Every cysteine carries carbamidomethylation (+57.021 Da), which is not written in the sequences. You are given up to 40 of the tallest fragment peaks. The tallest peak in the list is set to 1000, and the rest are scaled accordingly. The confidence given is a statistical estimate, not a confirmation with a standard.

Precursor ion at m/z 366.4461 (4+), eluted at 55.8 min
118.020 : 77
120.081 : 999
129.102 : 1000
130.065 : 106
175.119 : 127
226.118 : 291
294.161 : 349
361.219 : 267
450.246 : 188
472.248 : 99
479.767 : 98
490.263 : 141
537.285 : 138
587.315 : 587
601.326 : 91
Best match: NFKDKDKPESVR (secure)
Mods: none
Elemental formula: C63H103N19O21
Theoretical neutral mass: 1461.7576 Da
Error: -1.6 ppm
Bond coverage: 8 of 11
Protein: T-complex protein 1 subunit delta (cct-4, P47208)
Protein positions: 22-33
Taxon: Caenorhabditis elegans
Stretches of unproven order: K5-K7, S10-V11
Peak identities: 120.081 [imm F]; 175.119 [y1]; 294.161 [y5²⁺]; 361.219 [y3]; 450.246 [y11³⁺]; 472.248 [y4-H2O]; 479.767 [y8²⁺]; 490.263 [y4]; 537.285 [y9²⁺]; 587.315 [y5]; 601.326 [y10²⁺]

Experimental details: The specimen is from Caenorhabditis elegans. Experimental condition: material: whole animals, neuronal proteins labelled by TurboID; genotype: pan-neuronal pkc-1(A160E) gain of function; pan-neuronal TurboID; time: young adult; extract: streptavidin-enriched proteins, phosphopeptides. Cleaved with trypsin. Acquisition details: instrument Q Exactive HF, fragmentation HCD.